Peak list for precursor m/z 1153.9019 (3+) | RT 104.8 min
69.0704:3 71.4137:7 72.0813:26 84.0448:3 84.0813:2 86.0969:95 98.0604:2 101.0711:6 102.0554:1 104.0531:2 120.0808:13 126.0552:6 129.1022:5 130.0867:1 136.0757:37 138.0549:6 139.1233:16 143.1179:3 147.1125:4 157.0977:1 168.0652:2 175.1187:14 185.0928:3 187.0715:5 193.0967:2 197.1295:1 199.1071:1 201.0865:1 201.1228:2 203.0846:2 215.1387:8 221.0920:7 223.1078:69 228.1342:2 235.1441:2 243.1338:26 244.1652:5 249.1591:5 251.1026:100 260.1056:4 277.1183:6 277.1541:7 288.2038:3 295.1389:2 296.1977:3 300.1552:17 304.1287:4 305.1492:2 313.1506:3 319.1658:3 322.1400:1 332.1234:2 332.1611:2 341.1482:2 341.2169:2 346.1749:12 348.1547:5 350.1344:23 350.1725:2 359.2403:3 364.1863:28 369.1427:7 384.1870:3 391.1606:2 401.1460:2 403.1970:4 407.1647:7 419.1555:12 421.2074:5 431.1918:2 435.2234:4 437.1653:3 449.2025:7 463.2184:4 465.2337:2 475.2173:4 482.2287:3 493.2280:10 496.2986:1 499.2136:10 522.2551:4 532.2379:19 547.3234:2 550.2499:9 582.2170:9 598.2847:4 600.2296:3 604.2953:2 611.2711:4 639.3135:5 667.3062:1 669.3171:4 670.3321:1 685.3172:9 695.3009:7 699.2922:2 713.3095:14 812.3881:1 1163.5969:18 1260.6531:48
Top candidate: SYIEGYVPSQADVAVFEAVSSPPPADLC[Propionamide]HALR [strong, 90%]
Modified residues: propionamide on C28; Precursor error: +0.6 ppm; Bond coverage: 12 of 31; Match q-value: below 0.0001; Protein: Elongation factor 1-beta (EEF1B2, P24534); Residues: 23-54; Organism: Homo sapiens; Precursor neutral mass: 3458.684 Da; Residues the ladder does not order: S1-Y2, P8-S21, P23-C28
Peak labels: 72.08 is immonium V | 84.04 is immonium E-H2O | 86.10 is immonium L/I | 101.07 is immonium Q | 102.06 is immonium E | 120.08 is immonium F | 136.08 is immonium Y | 157.10 is int. PS-CO | 175.12 is y1 | 185.09 is int. PS | 187.07 is int. EG | 193.10 is int. GY-CO | 197.13 is int. VP | 201.09 is int. EA | 215.14 is int. IE-CO | 221.09 is int. GY | 223.11 is a2 | 243.13 is int. IE | 249.16 is int. YI-CO | 251.10 is b2 | 277.12 is int. FE | 277.15 is int. YI | 288.20 is y2 | 295.14 is int. PSQ-H2O | 300.16 is int. IEG | 313.15 is int. PSQ | 332.12 is int. EGY-H2O | 346.17 is b3-H2O | 348.15 is int. FEA | 350.13 is int. EGY | 359.24 is y3 | 364.19 is b3 | 384.19 is int. PSQA | 449.20 is int. EGYV | 463.22 is int. YIEG | 465.23 is a4 | 475.22 is b4-H2O | 493.23 is b4 | 496.30 is y4 | 499.21 is int. PSQAD | 522.26 is a5 | 532.24 is b5-H2O | 550.25 is b5 | 598.28 is int. PSQADV | 685.32 is a6 | 695.30 is b6-H2O | 713.31 is b6 | 812.39 is b7 | 1163.60 is y10 | 1260.65 is y11

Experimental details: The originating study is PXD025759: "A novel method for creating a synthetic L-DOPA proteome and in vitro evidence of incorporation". Sample: Homo sapiens. Experimental condition: strain: SH-SY5Y; material: cell lysate tryptic digest (pooled, untreated cells); treatment: none (unconverted control digest); dose: none. Protease for the digest: trypsin. For these measurements the instrument was Q Exactive.